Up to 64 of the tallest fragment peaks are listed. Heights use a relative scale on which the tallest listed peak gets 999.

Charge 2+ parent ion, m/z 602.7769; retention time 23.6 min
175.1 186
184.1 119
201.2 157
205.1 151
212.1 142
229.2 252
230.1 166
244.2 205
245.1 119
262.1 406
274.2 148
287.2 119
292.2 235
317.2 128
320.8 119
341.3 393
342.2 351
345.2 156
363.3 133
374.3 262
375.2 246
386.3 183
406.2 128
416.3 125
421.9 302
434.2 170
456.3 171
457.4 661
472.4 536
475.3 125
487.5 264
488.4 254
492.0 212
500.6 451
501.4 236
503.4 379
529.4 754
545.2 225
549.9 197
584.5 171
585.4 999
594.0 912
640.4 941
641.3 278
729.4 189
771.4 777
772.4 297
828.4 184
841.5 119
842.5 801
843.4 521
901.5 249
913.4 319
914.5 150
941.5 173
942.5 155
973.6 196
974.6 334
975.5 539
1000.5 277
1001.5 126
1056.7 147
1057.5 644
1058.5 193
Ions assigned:
175.1	y1 +R
374.3	y3 +AQ
503.4	y4 +E
640.4	y5 +H
320.8	y5²⁺
771.4	y6 +M
386.3	y6²⁺
842.5	y7 +A
421.9	y7²⁺
913.4	y8 +A
457.4	y8²⁺
1000.5	y9 +S
1057.5	y10 +G
529.4	y10²⁺
205.1	b2 +FG
292.2	b3 +S
363.3	b4 +A
434.2	b5 +A
274.2	b3-H2O
345.2	b4-H2O
416.3	b5-H2O
594.0	parent-H2O²⁺
641.3	y5+i
772.4	y6+i
843.4	y7+i
914.5	y8+i
1001.5	y9+i
1058.5	y10+i
Rank 1: FGSAAMHEAQR
Probability correct: 90%
PTMs: none
Chemical formula: C50H77N17O16S
Monoisotopic mass: 1203.5455 Da
Intensity explained: 53%
Backbone bonds with an ion: 9 of 10
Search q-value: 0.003
Precursor neutral mass: 1203.539 Da
Residues the ladder does not order: A9-Q10

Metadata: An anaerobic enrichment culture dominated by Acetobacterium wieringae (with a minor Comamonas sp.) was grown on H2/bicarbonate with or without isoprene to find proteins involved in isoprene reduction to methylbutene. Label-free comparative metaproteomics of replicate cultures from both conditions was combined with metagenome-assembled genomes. Conditions of this sample: organism: enrichment culture (Acetobacterium wieringae and Comamonas sp.); material: cells; medium: H2/bicarbonate minimal medium; treatment: no isoprene; time: 10 days. Digestion: trypsin. The spectra come from Orbitrap Fusion Lumos, and fragmentation was by HCD. The fragment scans are low resolution (about ±0.5 m/z).